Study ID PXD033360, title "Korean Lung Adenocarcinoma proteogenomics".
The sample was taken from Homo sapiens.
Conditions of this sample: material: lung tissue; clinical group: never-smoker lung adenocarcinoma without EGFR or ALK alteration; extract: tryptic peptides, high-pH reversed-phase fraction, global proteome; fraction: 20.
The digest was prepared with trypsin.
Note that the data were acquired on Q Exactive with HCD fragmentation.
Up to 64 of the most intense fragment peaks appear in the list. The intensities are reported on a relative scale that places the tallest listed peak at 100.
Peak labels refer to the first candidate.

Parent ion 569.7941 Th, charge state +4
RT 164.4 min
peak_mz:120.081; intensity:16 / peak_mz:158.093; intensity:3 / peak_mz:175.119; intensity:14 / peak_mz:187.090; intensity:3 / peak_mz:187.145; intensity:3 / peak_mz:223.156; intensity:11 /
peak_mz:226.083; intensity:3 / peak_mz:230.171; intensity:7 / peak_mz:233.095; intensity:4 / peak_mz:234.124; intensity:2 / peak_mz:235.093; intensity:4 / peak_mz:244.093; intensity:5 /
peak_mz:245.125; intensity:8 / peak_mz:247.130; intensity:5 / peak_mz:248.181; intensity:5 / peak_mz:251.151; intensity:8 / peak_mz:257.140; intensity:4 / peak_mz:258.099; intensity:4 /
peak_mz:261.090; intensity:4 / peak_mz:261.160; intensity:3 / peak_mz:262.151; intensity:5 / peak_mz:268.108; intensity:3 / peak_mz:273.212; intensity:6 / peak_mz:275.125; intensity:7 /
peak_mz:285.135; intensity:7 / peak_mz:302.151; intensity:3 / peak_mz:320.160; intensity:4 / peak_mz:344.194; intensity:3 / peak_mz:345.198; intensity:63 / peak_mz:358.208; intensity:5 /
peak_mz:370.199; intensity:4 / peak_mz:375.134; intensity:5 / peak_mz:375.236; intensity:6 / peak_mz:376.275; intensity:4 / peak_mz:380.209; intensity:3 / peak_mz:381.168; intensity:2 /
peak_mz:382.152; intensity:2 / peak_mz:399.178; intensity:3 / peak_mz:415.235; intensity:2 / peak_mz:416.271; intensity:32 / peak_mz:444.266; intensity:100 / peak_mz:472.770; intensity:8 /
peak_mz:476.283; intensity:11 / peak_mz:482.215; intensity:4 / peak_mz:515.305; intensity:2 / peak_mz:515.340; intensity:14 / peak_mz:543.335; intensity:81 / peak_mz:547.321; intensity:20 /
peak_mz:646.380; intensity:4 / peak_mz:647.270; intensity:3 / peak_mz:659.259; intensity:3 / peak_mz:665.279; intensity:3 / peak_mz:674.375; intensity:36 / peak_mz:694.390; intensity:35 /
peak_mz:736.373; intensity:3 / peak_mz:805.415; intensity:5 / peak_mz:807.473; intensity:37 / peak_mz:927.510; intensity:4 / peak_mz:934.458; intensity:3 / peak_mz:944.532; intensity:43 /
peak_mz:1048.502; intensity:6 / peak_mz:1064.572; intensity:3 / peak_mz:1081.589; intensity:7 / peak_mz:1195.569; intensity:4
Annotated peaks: 120.081 -> imm(F) | 158.093 -> y1-17 | 175.119 -> y1 | 223.156 -> internal HI-28 | 226.083 -> internal EN-18 | 230.171 -> cleaved tag | 233.095 -> internal ME-28 | 244.093 -> internal EN | 245.125 -> y2-17 | 247.130 -> internal HH-28 | 251.151 -> internal HI | 257.140 -> internal FH-28 | 261.090 -> internal ME | 261.160 -> internal IF | 262.151 -> y2 | 275.125 -> internal HH | 285.135 -> internal FH | 302.151 -> internal FAT-18 | 320.160 -> internal FAT | 345.198 -> b1 | 358.208 -> y3-17 | 375.134 -> internal MEN | 375.236 -> y3 | 399.178 -> internal NFH | 416.271 -> a2 | 444.266 -> b2 | 472.770 -> y8(2+) | 476.283 -> y4 | 515.340 -> a3 | 543.335 -> b3 | 547.321 -> y5 | 646.380 -> a4 | 674.375 -> b4 | 694.390 -> y6 | 736.373 -> y12(2+) | 805.415 -> b5 | 807.473 -> y7 | 927.510 -> y8-17 | 934.458 -> b6 | 944.532 -> y8 | 1048.502 -> b7 | 1064.572 -> y9-17 | 1081.589 -> y9 | 1195.569 -> b8
ID: [TMT6plex]-DVVMMENFHHIFATLSR [very strong, 99%]
Monoisotopic mass: 2275.1445 Da | Bonds covered: 16 of 16 | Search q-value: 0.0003 | Taxon: Homo sapiens | Order not shown by the fragments: none